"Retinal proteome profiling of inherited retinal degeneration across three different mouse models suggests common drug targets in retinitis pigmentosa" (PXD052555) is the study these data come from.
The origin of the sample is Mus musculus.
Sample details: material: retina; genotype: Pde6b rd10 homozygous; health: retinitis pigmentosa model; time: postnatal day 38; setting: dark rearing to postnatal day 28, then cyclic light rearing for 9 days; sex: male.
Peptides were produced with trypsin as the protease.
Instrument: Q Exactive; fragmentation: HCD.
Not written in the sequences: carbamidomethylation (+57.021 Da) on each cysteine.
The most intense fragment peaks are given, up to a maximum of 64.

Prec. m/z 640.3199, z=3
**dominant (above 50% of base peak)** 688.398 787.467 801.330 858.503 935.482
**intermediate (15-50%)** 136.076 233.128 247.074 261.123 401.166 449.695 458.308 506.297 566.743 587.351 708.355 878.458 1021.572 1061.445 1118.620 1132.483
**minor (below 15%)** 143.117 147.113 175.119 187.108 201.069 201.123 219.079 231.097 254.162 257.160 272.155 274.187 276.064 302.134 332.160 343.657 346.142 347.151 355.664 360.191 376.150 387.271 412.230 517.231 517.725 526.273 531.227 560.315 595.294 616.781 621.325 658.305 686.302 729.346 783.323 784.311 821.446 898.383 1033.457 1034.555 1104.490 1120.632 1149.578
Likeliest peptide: RPSANCDPYAVTEAIVR (confident, 99%)
Mods: only the fixed ones; Elemental formula: C81H131N25O27S; Theoretical neutral mass: 1917.9367 Da; Precursor error: +0.6 ppm; Share of listed intensity explained: 70%; Backbone bonds with an ion: 14 of 16; Observed mass: 1917.938 Da; Order taken from the database: R1-P2, S3-A4
Ions assigned:
y1 175.12
y2 274.19
y3 387.27
y4 458.31
y5 587.35
y6 688.40
y7 787.47
y8 858.50
y9 1021.57
y10 1118.62
b2 254.16
b4 412.23
b5 526.27
b6 686.30
b6^2 343.66
b7 801.33
b7^2 401.17
b8 898.38
b8^2 449.70
b9 1061.45
b9^2 531.23
b10 1132.48
b10^2 566.74
y2-NH3 257.16
b7-H2O 783.32
a6 658.31
a9 1033.46
a10 1104.49
internal VT 201.12
internal TE 231.10
internal PY-CO 233.13
internal PY 261.12
internal CD 276.06
internal TEA 302.13
internal PYA 332.16
internal DPY 376.15
immonium Y 136.08